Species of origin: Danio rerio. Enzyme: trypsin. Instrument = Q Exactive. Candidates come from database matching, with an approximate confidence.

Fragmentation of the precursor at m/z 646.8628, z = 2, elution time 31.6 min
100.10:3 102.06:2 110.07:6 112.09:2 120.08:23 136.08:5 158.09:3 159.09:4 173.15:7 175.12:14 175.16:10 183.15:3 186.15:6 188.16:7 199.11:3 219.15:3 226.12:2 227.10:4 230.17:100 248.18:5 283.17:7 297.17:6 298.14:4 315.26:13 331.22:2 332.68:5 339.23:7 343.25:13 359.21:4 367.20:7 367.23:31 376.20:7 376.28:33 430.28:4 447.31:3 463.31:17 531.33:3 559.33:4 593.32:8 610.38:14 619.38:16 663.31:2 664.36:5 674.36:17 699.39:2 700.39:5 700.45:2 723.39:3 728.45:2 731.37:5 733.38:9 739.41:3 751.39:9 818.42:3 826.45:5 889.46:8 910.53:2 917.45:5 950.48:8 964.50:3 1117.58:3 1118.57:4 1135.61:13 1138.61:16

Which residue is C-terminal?
K, lysine.

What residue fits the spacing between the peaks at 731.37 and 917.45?
The difference is 186.08, which corresponds to tryptophan (W), residue mass 186.08.

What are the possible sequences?
- [+229.1629]-LSEDGWK[+229.1629] (prob. 99%)

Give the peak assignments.
230.17 = tag ion, 376.28 = y1, 674.36 = b4, 619.38 = y3, 315.26 = a1, 343.25 = b1, 950.48 = y6, 889.46 = a6, 731.37 = b5, 917.45 = b6, 559.33 = b3, 430.28 = b2, 159.09 = imm. W, 531.33 = a3, 102.06 = imm. E
Another precursor seems to contribute: [+229.1629]-HPEASVNFSEFSK[+229.1629] (3+), giving 463.31 = y2, 593.32 = b3, 610.38 = y3, 664.36 = b4, 739.41 = y4, 751.39 = b5, 826.45 = y5, 964.50 = b7